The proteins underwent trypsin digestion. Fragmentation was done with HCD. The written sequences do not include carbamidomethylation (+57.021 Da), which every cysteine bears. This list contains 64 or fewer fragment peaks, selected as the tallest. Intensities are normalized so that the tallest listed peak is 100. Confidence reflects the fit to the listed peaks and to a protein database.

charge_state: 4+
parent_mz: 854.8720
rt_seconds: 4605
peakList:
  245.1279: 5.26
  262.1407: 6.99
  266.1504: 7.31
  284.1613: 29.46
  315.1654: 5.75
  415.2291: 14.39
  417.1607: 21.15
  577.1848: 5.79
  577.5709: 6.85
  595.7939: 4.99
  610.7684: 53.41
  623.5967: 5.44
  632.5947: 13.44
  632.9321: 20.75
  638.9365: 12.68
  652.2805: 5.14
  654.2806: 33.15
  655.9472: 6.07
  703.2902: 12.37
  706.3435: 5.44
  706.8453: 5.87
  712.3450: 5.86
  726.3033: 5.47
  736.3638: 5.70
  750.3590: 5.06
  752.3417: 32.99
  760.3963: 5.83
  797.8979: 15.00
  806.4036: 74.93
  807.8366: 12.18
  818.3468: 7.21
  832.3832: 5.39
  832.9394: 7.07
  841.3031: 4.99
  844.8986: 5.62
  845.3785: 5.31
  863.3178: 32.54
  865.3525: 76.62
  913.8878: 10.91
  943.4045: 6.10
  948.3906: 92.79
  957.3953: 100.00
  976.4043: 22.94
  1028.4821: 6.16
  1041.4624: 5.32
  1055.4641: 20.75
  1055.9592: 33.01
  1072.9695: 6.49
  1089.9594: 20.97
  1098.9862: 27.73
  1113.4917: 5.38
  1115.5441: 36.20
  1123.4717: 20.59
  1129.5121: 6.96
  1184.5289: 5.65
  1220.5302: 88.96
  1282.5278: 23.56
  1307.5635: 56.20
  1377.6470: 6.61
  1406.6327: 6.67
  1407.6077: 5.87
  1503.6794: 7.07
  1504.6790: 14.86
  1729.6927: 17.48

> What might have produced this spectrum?
  GHYGHECPEREVYDPSPVSPFICYYDDK, 99%

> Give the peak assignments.
245.13 = int. PF | 262.14 = y2 | 266.15 = int. SPV-H2O | 284.16 = int. SPV | 610.77 = y9++ | 654.28 = y10++ | 703.29 = y5 | 726.30 = b12++ | 752.34 = y12++ | 807.84 = b13++ | 841.30 = b7 | 863.32 = y6 | 865.35 = b14++ | 913.89 = b15++ | 948.39 = b16-H2O++ | 957.40 = b16++ | 976.40 = y7 | 1055.46 = b18++ | 1055.96 = b18++ iso1 | 1089.96 = b19-H2O++ | 1098.99 = b19++ | 1123.47 = y8 | 1220.53 = y9 | 1307.56 = y10 | 1406.63 = y11 | 1503.68 = y12 | 1729.69 = b14

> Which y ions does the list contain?
y2, y5, y6, y7, y8, y9, y10, y11 and y12.

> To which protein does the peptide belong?
Zinc finger CCHC domain-containing protein 7 (ZCCHC7, Q8N3Z6), residues 357 to 384.